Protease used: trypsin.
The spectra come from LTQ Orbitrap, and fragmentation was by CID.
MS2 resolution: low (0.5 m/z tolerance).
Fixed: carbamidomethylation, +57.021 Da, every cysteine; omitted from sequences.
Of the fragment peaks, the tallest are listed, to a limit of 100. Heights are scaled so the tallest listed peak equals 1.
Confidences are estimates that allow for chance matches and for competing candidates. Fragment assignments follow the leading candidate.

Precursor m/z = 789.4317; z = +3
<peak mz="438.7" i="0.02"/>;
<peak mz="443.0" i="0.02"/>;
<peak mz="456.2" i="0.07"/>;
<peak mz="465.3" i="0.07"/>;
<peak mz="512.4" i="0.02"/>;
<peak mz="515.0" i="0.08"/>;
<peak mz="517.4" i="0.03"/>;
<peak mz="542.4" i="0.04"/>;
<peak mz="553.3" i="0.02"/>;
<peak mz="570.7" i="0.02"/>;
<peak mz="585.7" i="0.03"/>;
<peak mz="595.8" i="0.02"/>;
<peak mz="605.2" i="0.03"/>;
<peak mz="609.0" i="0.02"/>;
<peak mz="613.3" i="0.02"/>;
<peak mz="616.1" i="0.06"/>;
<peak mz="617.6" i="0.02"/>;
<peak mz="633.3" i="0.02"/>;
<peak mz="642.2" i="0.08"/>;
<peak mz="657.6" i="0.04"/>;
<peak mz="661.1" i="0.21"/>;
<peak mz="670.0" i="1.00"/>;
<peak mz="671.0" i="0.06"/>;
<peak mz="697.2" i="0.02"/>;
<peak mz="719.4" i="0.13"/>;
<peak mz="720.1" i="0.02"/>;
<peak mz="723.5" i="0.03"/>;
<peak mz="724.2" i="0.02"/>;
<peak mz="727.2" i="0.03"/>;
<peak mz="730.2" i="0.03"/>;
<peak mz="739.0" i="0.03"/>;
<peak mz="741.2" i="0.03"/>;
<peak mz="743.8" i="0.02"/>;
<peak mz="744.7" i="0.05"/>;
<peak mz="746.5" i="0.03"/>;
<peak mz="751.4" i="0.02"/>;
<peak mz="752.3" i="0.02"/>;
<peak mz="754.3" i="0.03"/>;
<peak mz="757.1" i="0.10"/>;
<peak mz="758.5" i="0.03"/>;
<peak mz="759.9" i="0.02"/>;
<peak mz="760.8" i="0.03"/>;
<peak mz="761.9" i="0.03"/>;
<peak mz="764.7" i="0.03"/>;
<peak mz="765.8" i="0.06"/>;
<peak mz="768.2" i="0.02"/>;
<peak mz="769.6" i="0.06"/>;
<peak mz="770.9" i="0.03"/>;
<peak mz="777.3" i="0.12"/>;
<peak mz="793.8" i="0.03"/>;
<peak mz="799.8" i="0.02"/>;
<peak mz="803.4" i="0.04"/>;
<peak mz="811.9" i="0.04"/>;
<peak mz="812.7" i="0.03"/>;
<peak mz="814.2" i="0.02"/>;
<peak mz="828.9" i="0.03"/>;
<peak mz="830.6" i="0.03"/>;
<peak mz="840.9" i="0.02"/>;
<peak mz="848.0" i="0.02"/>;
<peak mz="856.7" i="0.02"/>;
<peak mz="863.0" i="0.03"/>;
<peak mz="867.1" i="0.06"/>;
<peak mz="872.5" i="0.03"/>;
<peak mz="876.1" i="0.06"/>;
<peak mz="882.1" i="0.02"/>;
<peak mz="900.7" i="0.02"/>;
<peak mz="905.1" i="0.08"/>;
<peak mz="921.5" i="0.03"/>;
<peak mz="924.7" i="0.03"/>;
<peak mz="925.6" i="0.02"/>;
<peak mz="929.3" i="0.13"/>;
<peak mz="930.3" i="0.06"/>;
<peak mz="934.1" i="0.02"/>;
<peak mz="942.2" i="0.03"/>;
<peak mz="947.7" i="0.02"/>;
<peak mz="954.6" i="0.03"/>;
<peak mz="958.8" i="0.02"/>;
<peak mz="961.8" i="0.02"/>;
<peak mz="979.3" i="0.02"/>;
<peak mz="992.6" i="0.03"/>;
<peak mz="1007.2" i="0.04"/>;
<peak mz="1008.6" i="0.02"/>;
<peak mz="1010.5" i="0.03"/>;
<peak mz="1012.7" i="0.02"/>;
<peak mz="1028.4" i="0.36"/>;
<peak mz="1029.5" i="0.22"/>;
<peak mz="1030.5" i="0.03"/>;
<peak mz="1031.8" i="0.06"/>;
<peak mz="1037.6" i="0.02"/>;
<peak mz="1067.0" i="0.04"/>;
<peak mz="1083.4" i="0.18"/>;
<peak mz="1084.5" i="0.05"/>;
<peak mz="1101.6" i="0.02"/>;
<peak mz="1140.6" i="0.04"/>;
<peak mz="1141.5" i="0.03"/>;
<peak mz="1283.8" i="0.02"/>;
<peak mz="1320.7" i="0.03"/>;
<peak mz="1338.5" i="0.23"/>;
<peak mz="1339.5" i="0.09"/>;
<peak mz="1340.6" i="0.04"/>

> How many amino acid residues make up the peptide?
The peptide is 23 residues long.

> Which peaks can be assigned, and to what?
616.1 = y6, 1083.4 = y10, 1338.5 = y13 +PTG, 670.0 = y13 2+, 719.4 = y14 2+ +V, 929.3 = b9, 1028.4 = b10 +V, 515.0 = b10 2+, 642.2 = b13 2+ +PTG, 661.1 = y13-NH3 2+ or y13-H2O 2+, 930.3 = b9 isotope, 1029.5 = b10 isotope, 1084.5 = y10 isotope, 1339.5 = y13 isotope

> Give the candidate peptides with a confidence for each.
SSIKTPESVVPTGPELQPLTSAK
Confidence: 99%

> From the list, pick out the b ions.
b9, b10 and b13.

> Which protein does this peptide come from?
Mediator of DNA damage checkpoint protein 1 (Mdc1, Q5PSV9), residues 1208 to 1230.

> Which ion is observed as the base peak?
The identity of the m/z 670.0 peak is y13 2+: the last 13 residues (PTGPELQPLTSAK), charge 2+.

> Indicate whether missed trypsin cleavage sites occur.
Yes, 1: after K4.